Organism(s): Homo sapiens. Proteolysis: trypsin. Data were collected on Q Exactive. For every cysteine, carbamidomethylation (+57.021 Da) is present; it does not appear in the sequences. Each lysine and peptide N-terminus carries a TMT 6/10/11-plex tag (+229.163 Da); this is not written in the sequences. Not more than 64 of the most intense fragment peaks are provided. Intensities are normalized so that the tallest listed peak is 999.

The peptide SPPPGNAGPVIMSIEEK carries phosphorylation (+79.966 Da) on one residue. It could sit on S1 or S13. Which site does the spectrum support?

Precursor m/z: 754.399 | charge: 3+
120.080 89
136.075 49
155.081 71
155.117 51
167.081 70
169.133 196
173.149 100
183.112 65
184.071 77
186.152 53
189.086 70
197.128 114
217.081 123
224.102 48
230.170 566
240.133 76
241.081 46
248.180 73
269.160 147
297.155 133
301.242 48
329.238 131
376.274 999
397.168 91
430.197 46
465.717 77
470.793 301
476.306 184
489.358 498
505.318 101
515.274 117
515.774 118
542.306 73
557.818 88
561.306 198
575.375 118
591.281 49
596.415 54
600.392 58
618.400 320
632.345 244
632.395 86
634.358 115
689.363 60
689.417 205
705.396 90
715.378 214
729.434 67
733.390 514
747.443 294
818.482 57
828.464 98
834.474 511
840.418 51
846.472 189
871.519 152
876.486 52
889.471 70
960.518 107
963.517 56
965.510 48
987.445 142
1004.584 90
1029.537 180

Answer: S1 (S(ph)PPPGNAGPVIMSIEEK). The assignment to S1 agrees with b1 at 397.168, y5 at 834.474 and b8 at 987.445, while the assignment to S13 does not.

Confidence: very strong, 99%
Assigned peaks: 376.274 y1, 230.170 cleaved tag, 834.474 y5, 747.443 y4, 987.445 b8, 634.358 y3, 505.318 y2, 397.168 b1, 889.471 b8-H3PO4, 729.434 y4-H2O, 965.510 y6